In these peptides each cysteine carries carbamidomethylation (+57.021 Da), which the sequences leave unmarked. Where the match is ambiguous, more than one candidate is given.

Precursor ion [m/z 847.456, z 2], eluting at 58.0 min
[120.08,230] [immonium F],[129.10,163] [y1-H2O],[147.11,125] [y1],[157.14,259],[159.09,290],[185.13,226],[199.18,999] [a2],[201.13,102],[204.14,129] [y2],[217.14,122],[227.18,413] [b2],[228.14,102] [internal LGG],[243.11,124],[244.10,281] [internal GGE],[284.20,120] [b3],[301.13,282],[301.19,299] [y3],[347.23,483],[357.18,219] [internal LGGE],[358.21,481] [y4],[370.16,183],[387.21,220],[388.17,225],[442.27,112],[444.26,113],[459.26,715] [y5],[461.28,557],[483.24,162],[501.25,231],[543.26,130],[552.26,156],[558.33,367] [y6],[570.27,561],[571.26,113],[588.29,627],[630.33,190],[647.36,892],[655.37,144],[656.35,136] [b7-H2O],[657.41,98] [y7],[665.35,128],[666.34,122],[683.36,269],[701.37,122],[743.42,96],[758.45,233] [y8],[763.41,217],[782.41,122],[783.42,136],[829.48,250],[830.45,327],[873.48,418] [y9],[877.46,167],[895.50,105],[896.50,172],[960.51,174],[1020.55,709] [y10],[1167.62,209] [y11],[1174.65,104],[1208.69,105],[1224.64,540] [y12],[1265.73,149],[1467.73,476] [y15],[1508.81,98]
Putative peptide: LLGGEGFFDTVVTGPGK
Confidence: 0.99
Formula: C78H120N18O24
Backbone bonds with an ion: 14 of 16
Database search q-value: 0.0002
Protein: TIGR00266 family protein (RAK27_00865, A0AAW9K1D8)
Position in protein: 186-202
Order not shown by the fragments: G4-E5

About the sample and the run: Sample details: material: bacterial cells; medium: meat simulation medium; time: exponential growth phase. The digest was prepared with trypsin. Mass spectrometer Q Exactive HF-X, fragmentation HCD.